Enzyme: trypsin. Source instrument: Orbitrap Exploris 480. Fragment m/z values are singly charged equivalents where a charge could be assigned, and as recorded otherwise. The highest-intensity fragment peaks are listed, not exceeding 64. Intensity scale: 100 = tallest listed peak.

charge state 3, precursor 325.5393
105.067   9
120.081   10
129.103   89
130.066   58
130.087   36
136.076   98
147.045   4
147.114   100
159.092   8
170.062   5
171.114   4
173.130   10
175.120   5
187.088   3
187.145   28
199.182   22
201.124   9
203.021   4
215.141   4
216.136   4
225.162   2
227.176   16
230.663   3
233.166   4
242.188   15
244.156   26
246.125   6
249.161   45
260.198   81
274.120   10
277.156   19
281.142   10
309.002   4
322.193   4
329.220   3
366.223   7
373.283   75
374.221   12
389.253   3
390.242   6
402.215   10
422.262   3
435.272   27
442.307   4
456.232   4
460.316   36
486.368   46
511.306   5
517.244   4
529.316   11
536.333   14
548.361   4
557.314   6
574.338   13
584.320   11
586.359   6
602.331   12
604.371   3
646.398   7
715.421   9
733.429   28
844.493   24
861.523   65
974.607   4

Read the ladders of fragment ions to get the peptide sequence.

The 3+ precursor at m/z 325.5393 corresponds to a neutral mass of 973.596 Da.

The y series goes from the C-terminus, and its starting value is water plus a proton (19.018):
y1 147.114: +128.096 = K
y2 260.198: +113.084 = L/I
y3 373.283: +113.085 = L/I
y4 460.316: +87.033 = S
y5 646.398: +186.082 = W
y6 733.429: +87.031 = S
y7 861.523: +128.094 = K
MH+ minus the last y ion: 113.08 = L/I

b ladder, read from the N-terminal end, beginning with a proton (1.007):
b2 242.188: +241.181 = a gap, perhaps K + L/I
b3 329.220: +87.032 = S
b5 602.331: +273.111 = a gap, perhaps C(+57.02) + L/I, or S + W
b6 715.421: +113.090 = L/I
Interval from the last b ion to the full peptide (MH+ less H2O): 241.17 = a gap, perhaps K + L/I

LKSWSLIK is the matched peptide, and its calculated mass is 973.596 Da. These steps cannot tell L from I.

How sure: 99%
Assigned peaks:
mz,ion
147.114,y1
129.103,y1-H2O
260.198,y2
373.283,y3
861.523,y7
460.316,y4
130.087,y1-NH3
733.429,y6
187.145,y3²⁺
844.493,y7-NH3
199.182,LI-CO internal
227.176,LI internal
242.188,b2
574.338,a5
602.331,b5
584.320,b5-H2O
274.120,SW internal
173.130,SL-CO internal
402.215,KSW internal
715.421,b6
201.124,SL internal
159.092,imm. W
646.398,y5
246.125,SW-CO internal
442.307,y4-H2O
974.607,parent
216.136,y5³⁺
422.262,y7-H2O²⁺
230.663,y4²⁺
329.220,b3
225.162,b2-NH3